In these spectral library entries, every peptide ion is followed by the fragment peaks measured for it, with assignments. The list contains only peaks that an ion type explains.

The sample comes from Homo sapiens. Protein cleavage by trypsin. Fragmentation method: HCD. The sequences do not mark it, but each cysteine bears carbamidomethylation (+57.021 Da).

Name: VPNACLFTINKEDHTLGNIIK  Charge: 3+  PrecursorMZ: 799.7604
1) x=110.072 y=19.13 = Imm-H
2) x=120.082 y=40.62 = Imm-F
3) x=129.103 y=90.19 = y1-H2O
4) x=130.087 y=52.54 = y1-NH3
5) x=133.043 y=18.46 = Imm-C(cam)
6) x=147.113 y=87.89 = y1
7) x=169.134 y=78.91 = a2
8) x=187.145 y=7.81 = y3²⁺
9) x=197.129 y=100.00 = b2
10) x=260.197 y=60.16 = y2
11) x=283.140 y=87.70 = internal PNA
12) x=311.171 y=14.61 = b3
13) x=354.214 y=10.72 = a4
14) x=382.207 y=13.75 = b4
15) x=443.169 y=17.96 = internal PNAC
16) x=544.346 y=36.30 = y5
17) x=556.260 y=12.03 = internal PNACL
18) x=655.320 y=11.49 = b6
19) x=657.425 y=18.69 = y6
20) x=766.737 y=19.84 = y20³⁺
21) x=895.537 y=52.44 = y8
22) x=1008.533 y=15.19 = y17²⁺
23) x=1010.565 y=19.64 = y9
24) x=1139.607 y=17.22 = y10
25) x=1381.750 y=19.78 = y12
Certainty: 99%

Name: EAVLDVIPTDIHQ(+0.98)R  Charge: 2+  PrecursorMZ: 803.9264
1) x=102.055 y=2.16 = a1
2) x=110.071 y=2.98 = Imm-H
3) x=112.087 y=1.29 = Imm-R-NH3
4) x=143.118 y=1.80 = internal AV-CO
5) x=171.113 y=2.56 = internal AV
6) x=173.092 y=9.11 = a2
7) x=175.119 y=9.57 = y1
8) x=183.076 y=8.15 = b2-H2O
9) x=185.165 y=4.22 = internal VL-CO
10) x=187.108 y=2.82 = internal DV-CO
11) x=201.087 y=45.31 = b2
12) x=213.160 y=4.64 = internal VL
13) x=215.103 y=3.32 = internal DV
14) x=229.118 y=7.18 = internal LD
15) x=267.108 y=1.77 = internal HQ(+0.98)
16) x=272.160 y=1.66 = a3
17) x=282.145 y=10.63 = b3-H2O
18) x=300.155 y=31.15 = b3
19) x=304.161 y=2.47 = y2
20) x=314.133 y=1.79 = internal PTD
21) x=328.187 y=26.66 = internal VLD
22) x=385.244 y=1.48 = a4
23) x=395.229 y=5.80 = b4-H2O
24) x=399.224 y=6.31 = internal AVLD
25) x=413.238 y=4.13 = b4
26) x=424.193 y=2.03 = y3-NH3
27) x=427.219 y=3.23 = internal IPTD
28) x=427.255 y=2.52 = internal VLDV
29) x=434.219 y=4.45 = y7²⁺
30) x=441.219 y=3.67 = y3
31) x=510.256 y=15.26 = b5-H2O
32) x=528.266 y=19.57 = b5
33) x=537.275 y=1.54 = y4-NH3
34) x=554.304 y=23.01 = y4
35) x=564.277 y=3.36 = internal PTDIH
36) x=599.339 y=2.52 = a6
37) x=609.326 y=1.83 = b6-H2O
38) x=627.335 y=7.37 = b6
39) x=669.329 y=1.79 = y5
40) x=693.319 y=2.33 = internal PTDIHQ(+0.98)
41) x=770.380 y=2.26 = y6
42) x=849.422 y=4.42 = y7-H2O
43) x=850.407 y=4.71 = y7-NH3
44) x=867.433 y=100.00 = y7
45) x=962.508 y=1.99 = y8-H2O
46) x=963.489 y=2.23 = y8-NH3
47) x=980.517 y=32.10 = y8
48) x=1079.587 y=17.54 = y9
49) x=1176.611 y=1.36 = y10-H2O
50) x=1177.582 y=2.04 = y10-NH3
51) x=1194.612 y=25.20 = y10
52) x=1307.696 y=10.77 = y11
Certainty: 99%

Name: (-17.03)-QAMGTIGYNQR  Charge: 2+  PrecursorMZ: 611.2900
1) x=131.082 y=2.79 = internal GT-CO
2) x=136.076 y=3.71 = Imm-Y
3) x=155.082 y=1.85 = a2
4) x=158.093 y=1.74 = y1-NH3
5) x=159.077 y=5.54 = internal GT
6) x=175.120 y=8.65 = y1
7) x=187.144 y=4.68 = internal TI-CO
8) x=189.069 y=1.77 = internal MG
9) x=197.129 y=2.78 = internal TI-H2O
10) x=215.139 y=2.21 = internal TI
11) x=243.110 y=1.41 = internal NQ
12) x=272.107 y=12.95 = internal MGT-H2O
13) x=286.152 y=2.51 = y2-NH3
14) x=290.117 y=4.15 = internal MGT
15) x=303.178 y=4.29 = y2
16) x=314.118 y=20.19 = b3
17) x=371.140 y=8.26 = b4
18) x=400.193 y=2.69 = y3-NH3
19) x=417.221 y=14.25 = y3
20) x=454.176 y=40.36 = b5-H2O
21) x=472.185 y=12.07 = b5
22) x=567.258 y=3.82 = b6-H2O
23) x=580.285 y=13.09 = y4
24) x=620.279 y=3.80 = y5-NH3
25) x=624.284 y=2.00 = b7-H2O
26) x=637.306 y=100.00 = y5
27) x=642.294 y=1.54 = b7
28) x=750.390 y=33.69 = y6
29) x=851.440 y=4.83 = y7
30) x=890.451 y=4.75 = y8-H2O
31) x=908.460 y=8.24 = y8
Certainty: 99%